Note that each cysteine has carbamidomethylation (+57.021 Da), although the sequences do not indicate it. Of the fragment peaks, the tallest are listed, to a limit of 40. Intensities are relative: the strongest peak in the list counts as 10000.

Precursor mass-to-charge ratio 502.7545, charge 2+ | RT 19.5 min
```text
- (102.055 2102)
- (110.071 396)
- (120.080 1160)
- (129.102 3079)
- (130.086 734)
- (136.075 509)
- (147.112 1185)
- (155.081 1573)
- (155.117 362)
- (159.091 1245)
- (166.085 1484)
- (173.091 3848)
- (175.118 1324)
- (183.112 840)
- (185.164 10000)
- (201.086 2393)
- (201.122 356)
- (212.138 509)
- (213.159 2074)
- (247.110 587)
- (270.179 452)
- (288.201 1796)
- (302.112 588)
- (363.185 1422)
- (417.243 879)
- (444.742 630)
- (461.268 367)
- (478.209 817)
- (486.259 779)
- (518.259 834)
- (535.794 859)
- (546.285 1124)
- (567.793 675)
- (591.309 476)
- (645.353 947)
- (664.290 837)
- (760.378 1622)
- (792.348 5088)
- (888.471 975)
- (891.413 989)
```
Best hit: IVGAWDSEK
Reliability: confident
Could also be: none found
Modifications: none | Chemical formula: C45H69N11O15 | Precursor mass error: -3.0 ppm | Share of listed intensity explained: 53% | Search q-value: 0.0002 | Residues the ladder does not order: S7-E8
What each peak is: 102.055 (Imm-E) | 129.102 (y1-H2O+) | 130.086 (y1-NH3+) | 147.112 (y1+) | 159.091 (Imm-W) | 185.164 (a2+) | 213.159 (b2+) | 270.179 (b3+) | 302.112 (internal-WD) | 363.185 (y3+) | 478.209 (y4+) | 664.290 (y5+) | 792.348 (y7+) | 891.413 (y8+)

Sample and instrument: The biological material was derived from Salmo salar. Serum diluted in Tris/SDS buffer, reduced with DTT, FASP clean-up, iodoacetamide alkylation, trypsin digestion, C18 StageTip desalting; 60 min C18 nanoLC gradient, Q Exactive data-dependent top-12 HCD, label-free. Sample conditions: material: blood serum. Proteins were cut into peptides with trypsin. Instrument used: Q Exactive. Fragmentation used: HCD.